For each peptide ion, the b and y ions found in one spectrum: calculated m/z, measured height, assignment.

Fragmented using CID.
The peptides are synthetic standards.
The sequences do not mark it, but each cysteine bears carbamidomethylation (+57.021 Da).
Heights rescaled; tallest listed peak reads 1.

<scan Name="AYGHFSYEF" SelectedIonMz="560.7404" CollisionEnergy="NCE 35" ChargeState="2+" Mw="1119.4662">
<mz>478.201 955.394 166.086 826.352 692.293 429.188 886.373 295.129 663.289 413.680 525.222 545.224 235.108 415.179 576.257 458.192 443.690 829.352 292.129 332.148</mz>
<intensity>1.00 0.81 0.26 0.18 0.10 0.08 0.08 0.07 0.07 0.06 0.06 0.05 0.04 0.04 0.04 0.03 0.02 0.02 0.01 0.01</intensity>
<assignment>"b8++" "b8" "y1" "b7" "y5" "b4" "y7" "y2" "b6" "b7++" "y8++" "y4" "b2" "y6++" "b5" "y3" "y7++" "y6" "b3" "b6++"</assignment>
</scan>

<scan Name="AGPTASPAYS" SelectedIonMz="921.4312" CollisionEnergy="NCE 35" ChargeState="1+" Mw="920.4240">
<mz>816.389 437.203 793.373 524.235 485.235 653.325 595.272 269.113 398.203 582.288 327.166 850.394</mz>
<intensity>1.00 0.36 0.25 0.17 0.16 0.09 0.03 0.02 0.02 0.02 0.01 0.01</intensity>
<assignment>"b9" "y4" "y8" "y5" "b6" "b8" "y6" "y2" "b5" "b7" "b4" "y9"</assignment>
</scan>

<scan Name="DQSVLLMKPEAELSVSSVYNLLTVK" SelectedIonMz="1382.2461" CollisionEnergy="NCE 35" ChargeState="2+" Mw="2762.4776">
<mz>1848.995 1324.733 1123.636 1977.090 1309.736 1152.593 656.361 850.503 1111.111 1167.653 787.402 1422.820 1622.900 989.049 1260.703 1551.863 949.572 1036.604 1054.569 1222.704 1341.672 1640.856 687.440 1212.629 1217.187 1454.756 543.277 915.497 1141.592 1727.888 1814.920 1913.989 460.313 573.397 655.372 771.398 820.932 864.448 1012.550 1096.051 1209.135 1259.659 1541.788 1751.943 711.914 811.954 876.475 925.001 1039.030 1309.193</mz>
<intensity>1.00 0.30 0.19 0.17 0.15 0.12 0.11 0.10 0.10 0.10 0.09 0.09 0.09 0.08 0.08 0.07 0.06 0.06 0.06 0.06 0.06 0.05 0.04 0.04 0.04 0.04 0.03 0.03 0.03 0.03 0.03 0.03 0.02 0.02 0.02 0.02 0.02 0.02 0.02 0.02 0.02 0.02 0.02 0.02 0.01 0.01 0.01 0.01 0.01 0.01</intensity>
<assignment>"y17" "y24++" "y10" "y18" "y12" "b21++" "b6" "y7" "y20++" "y21++" "b7" "y13" "y15" "y18++" "y23++" "y14" "y8" "y9" "y19++" "y11" "b12" "b15" "y6" "b11" "y22++" "b13" "b5" "b8" "b10" "b16" "b17" "b18" "y4" "y5" "y12++" "b14++" "b15++" "b16++" "b9" "b20++" "b22++" "b23++" "b14" "y16" "y13++" "y15++" "y16++" "y17++" "b19++" "b24++"</assignment>
</scan>

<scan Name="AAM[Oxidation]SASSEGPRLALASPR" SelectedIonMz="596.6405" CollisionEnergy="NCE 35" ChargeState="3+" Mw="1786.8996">
<mz>749.902 543.325 670.868 706.386 519.314 627.352 751.293 430.241 823.420 448.186 490.804 623.298 587.780 614.362 679.840 715.359 290.117 359.204 583.836 535.218 377.149 531.238 758.875 808.314</mz>
<intensity>1.00 0.63 0.57 0.33 0.24 0.22 0.19 0.16 0.15 0.11 0.07 0.07 0.06 0.06 0.06 0.06 0.05 0.05 0.05 0.04 0.03 0.03 0.02 0.01</intensity>
<assignment>"y15++" "y5" "y13++" "y14++" "y10++" "y12++" "b8" "y4" "y16++" "b5" "y9++" "b13++" "b12++" "y6" "b14++" "b15++" "b3" "y3" "y11++" "b6" "b4" "b11++" "b16++" "b9"</assignment>
</scan>

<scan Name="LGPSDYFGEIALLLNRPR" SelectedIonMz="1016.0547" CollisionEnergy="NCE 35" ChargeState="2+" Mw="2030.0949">
<mz>781.446 931.002 959.513 1065.689 952.605 768.484 881.568 533.348 655.400 838.960 966.420 626.380 699.914 882.476 1079.504 1150.542 1251.753 1263.626 1759.938 470.225 542.316 780.356 1376.710 1398.822</mz>
<intensity>1.00 0.10 0.06 0.06 0.05 0.04 0.04 0.03 0.03 0.03 0.03 0.02 0.02 0.02 0.02 0.02 0.02 0.02 0.02 0.01 0.01 0.01 0.01 0.01</intensity>
<assignment>"y13++" "y16++" "y17++" "y9" "y8" "y6" "y7" "y9++" "y5" "y14++" "b9" "y11++" "y12++" "y15++" "b10" "b11" "y11" "b12" "b16" "b5" "y4" "b7" "b13" "y12"</assignment>
</scan>

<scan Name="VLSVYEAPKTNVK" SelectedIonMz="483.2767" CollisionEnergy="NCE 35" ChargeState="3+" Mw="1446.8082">
<mz>618.335 213.160 525.285 674.877 379.232 574.819</mz>
<intensity>1.00 0.08 0.07 0.06 0.02 0.02</intensity>
<assignment>"y11++" "b2" "y9++" "y12++" "y7++" "y10++"</assignment>
</scan>

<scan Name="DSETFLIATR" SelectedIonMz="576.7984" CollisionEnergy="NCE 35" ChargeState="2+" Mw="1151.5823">
<mz>347.204 276.167 460.288 806.393 720.440 693.309 821.488 877.430 433.157 950.531 978.478 475.769 332.109 175.119 519.285 573.372 1037.563 203.066 360.724 411.248</mz>
<intensity>1.00 0.86 0.68 0.64 0.51 0.41 0.40 0.35 0.18 0.10 0.10 0.09 0.07 0.06 0.06 0.04 0.04 0.03 0.02 0.02</intensity>
<assignment>"y3" "y2" "y4" "b7" "y6" "b6" "y7" "b8" "b4" "y8" "b9" "y8++" "b3" "y1" "y9++" "y5" "y9" "b2" "y6++" "y7++"</assignment>
</scan>

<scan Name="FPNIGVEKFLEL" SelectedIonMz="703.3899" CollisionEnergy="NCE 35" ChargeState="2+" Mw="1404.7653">
<mz>934.524 629.856 1145.635 628.345 637.843 472.255 778.435 573.321 757.388 1161.651 649.392 885.483 1032.551 1047.609 261.145 443.245 877.503 359.171 245.128 529.277 521.297 581.329 389.721 516.779 1258.704 1274.678 374.229</mz>
<intensity>1.00 0.60 0.53 0.35 0.35 0.25 0.24 0.20 0.20 0.20 0.16 0.15 0.15 0.15 0.13 0.13 0.13 0.11 0.07 0.07 0.05 0.05 0.04 0.04 0.04 0.04 0.02</intensity>
<assignment>"y8" "y11++" "b10" "b6" "b11++" "b4" "y6" "b10++" "b7" "y10" "y5" "b8" "b9" "y9" "y2" "b8++" "y7" "b3" "b2" "b5" "y4" "y10++" "y6++" "b9++" "y11" "b11" "y3"</assignment>
</scan>

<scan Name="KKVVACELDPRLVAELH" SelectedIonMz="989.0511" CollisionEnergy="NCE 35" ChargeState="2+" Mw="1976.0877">
<mz>934.547 1043.555 911.516 854.974 925.004 928.528 1822.026 815.444 860.956 1049.574 1451.731 1522.768 1708.941 526.371 1162.658 1508.862 1621.837</mz>
<intensity>1.00 0.77 0.22 0.04 0.03 0.03 0.03 0.02 0.02 0.02 0.02 0.02 0.02 0.01 0.01 0.01 0.01</intensity>
<assignment>"y8" "b9" "b16++" "b15++" "y16++" "b8" "b16" "b7" "y15++" "y9" "y12" "y13" "b15" "b5" "y10" "b13" "y14"</assignment>
</scan>

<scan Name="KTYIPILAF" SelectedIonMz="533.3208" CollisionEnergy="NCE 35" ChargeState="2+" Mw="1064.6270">
<mz>450.781 506.297 900.555 560.344 829.518 166.086 237.123 415.263 716.434 350.207 358.721 393.213 673.428</mz>
<intensity>1.00 0.80 0.75 0.73 0.50 0.25 0.23 0.20 0.16 0.09 0.07 0.05 0.02</intensity>
<assignment>"b8++" "b4" "b8" "y5" "b7" "y1" "y2" "b7++" "b6" "y3" "b6++" "b3" "y6"</assignment>
</scan>

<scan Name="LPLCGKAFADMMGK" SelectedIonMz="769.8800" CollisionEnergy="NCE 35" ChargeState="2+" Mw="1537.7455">
<mz>713.338 870.385 1055.501 466.215 608.270 1073.545 1215.532 799.348 664.812 669.375 1328.616 652.279 1335.626 581.242 740.412 1204.585 335.175 484.259 887.481 958.518 998.480 668.317 696.827 1392.647 324.228 528.254 541.280 602.796 537.276 499.744 1425.669</mz>
<intensity>1.00 0.30 0.30 0.29 0.27 0.26 0.24 0.16 0.15 0.15 0.13 0.12 0.12 0.09 0.08 0.08 0.07 0.07 0.07 0.07 0.07 0.05 0.05 0.04 0.03 0.03 0.03 0.03 0.02 0.01 0.01</intensity>
<assignment>"y13++" "y8" "y10" "y4" "y11++" "b10" "y11" "y7" "y12++" "b6" "y12" "y6" "b12" "y5" "b7" "b11" "y3" "b4" "b8" "b9" "y9" "b12++" "b13++" "b13" "b3" "y10++" "b5" "b11++" "b10++" "y9++" "y13"</assignment>
</scan>